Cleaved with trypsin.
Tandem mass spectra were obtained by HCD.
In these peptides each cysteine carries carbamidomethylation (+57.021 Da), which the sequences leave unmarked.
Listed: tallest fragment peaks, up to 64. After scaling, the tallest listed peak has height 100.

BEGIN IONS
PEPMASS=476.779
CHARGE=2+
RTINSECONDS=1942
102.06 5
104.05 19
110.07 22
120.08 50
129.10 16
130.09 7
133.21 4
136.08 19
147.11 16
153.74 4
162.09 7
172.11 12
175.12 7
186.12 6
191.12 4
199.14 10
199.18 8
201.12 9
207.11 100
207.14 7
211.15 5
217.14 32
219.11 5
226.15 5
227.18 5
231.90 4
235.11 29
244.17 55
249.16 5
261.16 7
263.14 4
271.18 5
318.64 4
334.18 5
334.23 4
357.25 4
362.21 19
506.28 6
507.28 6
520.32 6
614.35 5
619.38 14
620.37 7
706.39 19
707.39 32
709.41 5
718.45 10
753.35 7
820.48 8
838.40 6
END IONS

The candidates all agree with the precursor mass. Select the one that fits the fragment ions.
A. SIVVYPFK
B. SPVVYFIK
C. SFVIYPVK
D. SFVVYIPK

(D)
b and y ions matched to peaks: 2 for A, 1 for B, 5 for C and 8 for D.

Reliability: almost certain, 99%
Interpreted peaks:
- 147.11: y1
- 244.17: y2
- 357.25: y3
- 520.32: y4
- 619.38: y5
- 718.45: y6
- 235.11: b2
- 334.18: b3
- 129.10: y1-H2O
- 130.09: y1-NH3
- 226.15: y2-H2O
- 207.11: a2
- 199.14: internal-VV
- 211.15: internal-IP
- 263.14: internal-VY
- 120.08: imm. F
- 136.08: imm. Y